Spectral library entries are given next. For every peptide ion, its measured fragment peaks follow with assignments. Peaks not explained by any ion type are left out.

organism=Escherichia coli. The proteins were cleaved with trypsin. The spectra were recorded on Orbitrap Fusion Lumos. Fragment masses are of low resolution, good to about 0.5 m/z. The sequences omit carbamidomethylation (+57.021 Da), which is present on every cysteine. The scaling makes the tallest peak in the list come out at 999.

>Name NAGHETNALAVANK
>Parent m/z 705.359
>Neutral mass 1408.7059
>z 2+
# Peak m/z	rel_int	Ion
129.1	999	y1-H2O
147.1	504	y1
158.1	205	a2
186.1	250	b2
226.1	501	b3-NH3
243.1	777	b3
261.2	620	y2
315.1	181	y3-NH3
332.1	566	y3
352.1	264	a4
398.3	292	b8++
431.2	339	y4
502.1	208	y5
509.2	257	b5
778.3	192	b8-NH3
795.3	870	b8
901.3	173	y9
962.4	221	b10-NH3
979.4	468	b10
Assignment confidence: 0.99